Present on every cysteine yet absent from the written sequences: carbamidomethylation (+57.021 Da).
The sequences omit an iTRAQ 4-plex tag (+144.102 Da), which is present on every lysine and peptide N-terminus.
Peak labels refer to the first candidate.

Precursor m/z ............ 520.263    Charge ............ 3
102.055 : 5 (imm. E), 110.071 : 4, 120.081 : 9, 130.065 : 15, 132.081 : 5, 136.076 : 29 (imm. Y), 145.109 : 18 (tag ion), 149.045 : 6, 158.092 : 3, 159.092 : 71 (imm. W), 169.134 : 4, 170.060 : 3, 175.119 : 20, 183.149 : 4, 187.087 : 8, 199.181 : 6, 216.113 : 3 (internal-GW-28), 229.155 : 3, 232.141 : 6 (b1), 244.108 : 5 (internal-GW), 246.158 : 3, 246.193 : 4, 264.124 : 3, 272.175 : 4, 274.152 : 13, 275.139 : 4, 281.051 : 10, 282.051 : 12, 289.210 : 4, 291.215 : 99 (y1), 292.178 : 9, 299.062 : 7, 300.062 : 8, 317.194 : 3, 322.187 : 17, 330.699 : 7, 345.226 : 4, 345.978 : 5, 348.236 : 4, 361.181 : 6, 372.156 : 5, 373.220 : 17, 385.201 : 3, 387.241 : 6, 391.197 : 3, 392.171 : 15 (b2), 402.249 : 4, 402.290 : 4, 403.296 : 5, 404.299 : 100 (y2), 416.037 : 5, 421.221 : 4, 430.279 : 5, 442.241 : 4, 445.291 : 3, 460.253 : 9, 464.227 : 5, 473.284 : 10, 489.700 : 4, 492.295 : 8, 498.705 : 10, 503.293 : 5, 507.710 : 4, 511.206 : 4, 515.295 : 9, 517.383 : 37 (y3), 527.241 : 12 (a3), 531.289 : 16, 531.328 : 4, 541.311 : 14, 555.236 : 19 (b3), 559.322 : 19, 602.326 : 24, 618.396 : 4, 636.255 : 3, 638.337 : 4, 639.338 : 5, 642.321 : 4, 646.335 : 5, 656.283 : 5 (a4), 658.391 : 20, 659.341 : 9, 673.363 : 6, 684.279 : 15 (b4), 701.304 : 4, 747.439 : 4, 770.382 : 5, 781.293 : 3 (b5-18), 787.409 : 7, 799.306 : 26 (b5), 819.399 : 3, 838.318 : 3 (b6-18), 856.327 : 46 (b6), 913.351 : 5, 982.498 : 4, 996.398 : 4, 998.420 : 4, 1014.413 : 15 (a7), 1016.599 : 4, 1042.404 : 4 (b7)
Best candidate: SCYEDGWLIK
Posterior probability: 0.99
Modifications: only the fixed ones
Monoisotopic mass: 1557.7741 Da
Source protein: Glycine cleavage system H protein, mitochondrial (Gcsh, Q91WK5)
Protein positions: 134-143

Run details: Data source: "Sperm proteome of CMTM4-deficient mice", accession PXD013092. Sample source (organism): Mus musculus. The proteins underwent trypsin digestion. The data come from Q Exactive.